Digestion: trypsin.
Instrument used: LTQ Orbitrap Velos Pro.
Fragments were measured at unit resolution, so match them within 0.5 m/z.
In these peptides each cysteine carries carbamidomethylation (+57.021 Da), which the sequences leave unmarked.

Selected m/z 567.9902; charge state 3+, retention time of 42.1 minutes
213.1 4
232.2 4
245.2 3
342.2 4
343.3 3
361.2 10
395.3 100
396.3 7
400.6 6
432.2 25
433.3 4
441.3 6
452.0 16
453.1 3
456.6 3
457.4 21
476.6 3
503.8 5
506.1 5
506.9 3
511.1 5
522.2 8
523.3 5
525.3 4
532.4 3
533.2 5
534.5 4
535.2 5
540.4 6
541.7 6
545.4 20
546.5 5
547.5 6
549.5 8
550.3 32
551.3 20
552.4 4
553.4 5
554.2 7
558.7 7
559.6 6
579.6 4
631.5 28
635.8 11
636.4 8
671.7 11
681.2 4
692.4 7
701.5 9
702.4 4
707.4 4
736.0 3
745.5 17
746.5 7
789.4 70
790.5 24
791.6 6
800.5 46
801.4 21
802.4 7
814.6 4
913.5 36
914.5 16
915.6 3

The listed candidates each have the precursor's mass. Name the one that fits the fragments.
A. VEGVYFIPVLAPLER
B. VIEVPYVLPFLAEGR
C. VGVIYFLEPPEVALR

B (VIEVPYVLPFLAEGR). Matched b and y ions stand at 1 for A, 18 for B and 3 for C.

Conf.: secure, 99%
Peaks accounted for:
y7^2 395.3
y7 789.4
b7 800.5
b8 913.5
y11^2 631.5
y4 432.2
y7 13C 790.5
b7 13C 801.4
b8^2 457.4
y5 545.4
y13^2 745.5
b8 13C 914.5
y8^2 452.0
b11^2 635.8
b12^2 671.7
y3 361.2
b6 701.5
y6 692.4
b4 441.3
y5 13C 546.5
y2 232.2
y4 13C 433.3
b6 13C 702.4
b3 342.2
b2 213.1